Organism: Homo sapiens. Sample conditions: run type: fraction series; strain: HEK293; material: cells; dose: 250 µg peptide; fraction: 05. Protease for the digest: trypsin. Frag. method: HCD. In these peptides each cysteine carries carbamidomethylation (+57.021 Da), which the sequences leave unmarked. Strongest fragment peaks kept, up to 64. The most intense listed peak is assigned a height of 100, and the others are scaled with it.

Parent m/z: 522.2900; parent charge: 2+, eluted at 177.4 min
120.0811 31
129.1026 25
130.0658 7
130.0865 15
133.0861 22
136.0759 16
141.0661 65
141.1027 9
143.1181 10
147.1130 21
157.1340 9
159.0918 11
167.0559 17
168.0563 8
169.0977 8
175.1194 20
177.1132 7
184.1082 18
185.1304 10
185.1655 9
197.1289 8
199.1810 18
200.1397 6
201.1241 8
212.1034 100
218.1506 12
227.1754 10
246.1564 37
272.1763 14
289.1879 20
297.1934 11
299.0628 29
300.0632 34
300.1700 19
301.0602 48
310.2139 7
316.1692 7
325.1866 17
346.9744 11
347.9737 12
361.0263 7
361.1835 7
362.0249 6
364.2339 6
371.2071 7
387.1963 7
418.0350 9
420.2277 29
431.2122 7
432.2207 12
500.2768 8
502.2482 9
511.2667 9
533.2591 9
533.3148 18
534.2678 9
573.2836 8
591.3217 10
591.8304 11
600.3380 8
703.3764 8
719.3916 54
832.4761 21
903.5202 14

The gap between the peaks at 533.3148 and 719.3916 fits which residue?
Taking the difference yields 186.0768, in agreement with tryptophan (W), residue mass 186.0793.

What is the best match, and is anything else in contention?
[+43.0058]-PALWIMAAK (99%)

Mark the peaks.
129.1026: y1-H2O | 130.0865: y1-NH3 | 141.0661: b1 | 147.1130: y1 | 157.1340: internal AL-CO | 159.0918: imm W | 184.1082: a2 | 185.1304: internal AL | 200.1397: y2-H2O | 201.1241: y2-NH3 | 212.1034: b2 | 218.1506: y2 | 272.1763: internal LW-CO | 289.1879: y3 | 297.1934: a3 | 300.1700: internal LW | 316.1692: internal IMA | 325.1866: b3 | 371.2071: internal ALW | 420.2277: y4 | 431.2122: internal WIM | 502.2482: internal WIMA | 511.2667: b4 | 533.3148: y5 | 719.3916: y6 | 832.4761: y7 | 903.5202: y8

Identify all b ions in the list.
b1, b2, b3 and b4.

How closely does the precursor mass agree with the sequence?
The mass error is +2.0 ppm, as the calculated m/z is 522.2890.